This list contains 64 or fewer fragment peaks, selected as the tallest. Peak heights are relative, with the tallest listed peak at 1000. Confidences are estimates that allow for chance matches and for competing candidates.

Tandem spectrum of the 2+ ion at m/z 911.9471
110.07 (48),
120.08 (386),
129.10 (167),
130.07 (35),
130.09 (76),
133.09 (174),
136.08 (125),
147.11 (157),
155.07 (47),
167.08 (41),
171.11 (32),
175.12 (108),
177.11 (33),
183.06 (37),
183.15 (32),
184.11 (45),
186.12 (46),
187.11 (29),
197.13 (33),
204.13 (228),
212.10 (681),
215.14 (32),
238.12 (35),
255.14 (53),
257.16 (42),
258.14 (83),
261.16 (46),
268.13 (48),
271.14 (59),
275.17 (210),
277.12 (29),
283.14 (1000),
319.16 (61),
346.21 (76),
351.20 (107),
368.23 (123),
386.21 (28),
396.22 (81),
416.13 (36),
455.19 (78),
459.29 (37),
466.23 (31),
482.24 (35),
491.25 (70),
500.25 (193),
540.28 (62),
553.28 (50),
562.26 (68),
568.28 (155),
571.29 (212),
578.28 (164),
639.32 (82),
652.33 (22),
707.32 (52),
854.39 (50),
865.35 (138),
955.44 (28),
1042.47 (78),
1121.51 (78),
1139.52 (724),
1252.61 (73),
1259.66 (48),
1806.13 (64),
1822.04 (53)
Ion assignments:
120.08	imm F
129.10	y1-H2O
130.09	y1-NH3
147.11	y1
257.16	y2-H2O
258.14	y2-NH3
271.14	b2-H2O
275.17	y2
283.14	int. PNA
386.21	b3
396.22	int. PNAL
482.24	b4-H2O
491.25	y4
500.25	b4
553.28	b5-H2O
571.29	b5
578.28	y5
707.32	y6
854.39	y7
955.44	y8
1042.47	y9
1121.51	y10-H2O
1139.52	y10
1252.61	y11
Potential peptides:
1. (+27.99)-LFPNALPSTFESTDQK - 0.85
2. something unlisted - 0.15
Mods: formylation on the N-terminus
Molecular formula: C82H123N19O28
Theoretical neutral mass: 1821.8785 Da
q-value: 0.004
Observed mass: 1821.880 Da
Order not shown by the fragments: L1-P3, T13-D14

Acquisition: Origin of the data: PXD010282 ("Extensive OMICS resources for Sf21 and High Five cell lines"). The study's record names Spodoptera frugiperda and Trichoplusia ni. Sample details: strain: Sf21; material: cells; extract: tryptic peptides, high pH reversed-phase prefractionated; method: MaxQuant Andromeda peak list, HCD FTMS. Proteolysis was carried out with trypsin. Peaks come from MaxQuant's processed lists, in which most multiply charged fragments are given as 1+.